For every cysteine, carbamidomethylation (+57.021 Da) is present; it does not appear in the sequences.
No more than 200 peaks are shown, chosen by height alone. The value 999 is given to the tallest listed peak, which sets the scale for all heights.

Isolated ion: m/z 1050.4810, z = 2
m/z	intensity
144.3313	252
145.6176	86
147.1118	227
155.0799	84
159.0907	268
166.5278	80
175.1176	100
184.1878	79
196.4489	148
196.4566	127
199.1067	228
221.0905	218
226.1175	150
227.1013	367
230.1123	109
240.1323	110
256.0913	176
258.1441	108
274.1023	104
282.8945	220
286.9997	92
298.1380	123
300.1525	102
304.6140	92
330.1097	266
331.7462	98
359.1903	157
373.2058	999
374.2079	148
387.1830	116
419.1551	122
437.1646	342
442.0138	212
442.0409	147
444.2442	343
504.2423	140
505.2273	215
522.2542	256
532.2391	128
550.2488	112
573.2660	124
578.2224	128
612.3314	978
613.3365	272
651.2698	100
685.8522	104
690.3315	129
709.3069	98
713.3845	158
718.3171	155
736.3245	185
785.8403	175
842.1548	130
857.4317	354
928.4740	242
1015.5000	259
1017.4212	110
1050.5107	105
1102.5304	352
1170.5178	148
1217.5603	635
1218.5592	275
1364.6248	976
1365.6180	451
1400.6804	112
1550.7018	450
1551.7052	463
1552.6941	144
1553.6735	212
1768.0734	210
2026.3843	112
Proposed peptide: YGTDLWFDSSAGSTPAAPEK (99%)
PTMs: none
Calculated monoisotopic mass: 2098.9484 Da
Explained intensity: 68%
Bond coverage: 14 of 19
Source protein: ADP-ribosylation factor GTPase-activating protein 2 (ARFGAP2, A0A671XEL3)
Protein positions: 129-148
Species: Sparus aurata
Measured neutral mass: 2098.947 Da
Ion assignments:
mz,ion
147.11,y1+
159.09,imm. W
199.11,internal-TP
221.09,b2+
227.10,internal-PE
240.13,internal-PAA
256.09,internal-GTD-H2O
258.14,y2-H2O+
274.10,internal-GTD
298.14,internal-APE
373.21,y3+
374.21,y3+ 13C
387.18,internal-GTDL
419.16,b4-H2O+
437.16,b4+
444.24,y4+
522.25,a5+
532.24,b5-H2O+
550.25,b5+
612.33,y6+
613.34,y6+ 13C
713.38,y7+
718.32,b6-H2O+
736.32,b6+
857.43,y9+
928.47,y10+
1015.50,y11+
1102.53,y12+
1217.56,y13+
1218.56,y13+ 13C
1364.62,y14+
1365.62,y14+ 13C
1550.70,y15+
1551.71,y15+ 13C

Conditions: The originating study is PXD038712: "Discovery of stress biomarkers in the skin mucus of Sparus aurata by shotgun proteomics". Source species: Sparus aurata. The sample: material: skin mucus; treatment: repeated net-handling. For digestion, trypsin was used. The measurements were made on Q Exactive.